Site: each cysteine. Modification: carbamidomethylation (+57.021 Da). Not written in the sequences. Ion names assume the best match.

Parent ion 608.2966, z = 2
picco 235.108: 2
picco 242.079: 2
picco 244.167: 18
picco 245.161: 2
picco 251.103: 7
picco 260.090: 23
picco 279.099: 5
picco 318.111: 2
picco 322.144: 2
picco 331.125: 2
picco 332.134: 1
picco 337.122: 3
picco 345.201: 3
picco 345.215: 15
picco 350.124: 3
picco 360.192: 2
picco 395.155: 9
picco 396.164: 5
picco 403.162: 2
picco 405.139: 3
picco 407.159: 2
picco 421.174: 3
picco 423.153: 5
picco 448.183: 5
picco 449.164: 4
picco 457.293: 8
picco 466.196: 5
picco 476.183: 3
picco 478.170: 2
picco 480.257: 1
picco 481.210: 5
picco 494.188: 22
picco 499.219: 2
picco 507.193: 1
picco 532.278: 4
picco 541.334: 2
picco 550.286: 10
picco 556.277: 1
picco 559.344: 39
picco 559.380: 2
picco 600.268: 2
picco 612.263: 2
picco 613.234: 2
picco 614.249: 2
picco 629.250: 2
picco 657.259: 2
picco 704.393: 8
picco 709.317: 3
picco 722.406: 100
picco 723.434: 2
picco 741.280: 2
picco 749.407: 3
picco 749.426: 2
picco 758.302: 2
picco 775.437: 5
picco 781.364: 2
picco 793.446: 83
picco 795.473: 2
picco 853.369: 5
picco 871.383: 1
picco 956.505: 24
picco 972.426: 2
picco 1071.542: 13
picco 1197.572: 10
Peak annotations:
| m/z | ion |
|---|---|
| 244.167 | y_2 |
| 345.215 | y_3 |
| 559.344 | y_5 |
| 722.406 | y_6 |
| 793.446 | y_7 |
| 956.505 | y_8 |
| 1071.542 | y_9 |
| 260.090 | b_3 |
| 423.153 | b_4 |
| 494.188 | b_5 |
| 657.259 | b_6 |
| 758.302 | b_7 |
| 871.383 | b_8 |
| 972.426 | b_9 |
| 541.334 | y_5-H2O |
| 704.393 | y_6-H2O |
| 775.437 | y_7-H2O |
| 556.277 | y_10-NH3++ |
| 242.079 | b_3-H2O |
| 405.139 | b_4-H2O |
| 476.183 | b_5-H2O |
| 853.369 | b_8-H2O |
| 395.155 | a_4 |
| 466.196 | a_5 |
| 235.108 | int(YA) |
| 251.103 | int(DY-CO) |
| 279.099 | int(DY) |
| 407.159 | int(GDYA) |
| 499.219 | int(YAYT) |
Best hit: SGDYAYTLTPK - near certain, 99%
Calculated mass: 1214.5819 Da
Bond coverage: 8 of 10
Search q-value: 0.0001
Protein: TonB dependent receptor (CCNA_02743, A0A0H3C9W4)
Position in protein: 691-701

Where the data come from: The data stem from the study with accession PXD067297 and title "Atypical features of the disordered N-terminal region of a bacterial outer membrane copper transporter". Derived from Caulobacter vibrioides NA1000. The protein sample was treated with trypsin for digestion. Data acquired on timsTOF Pro.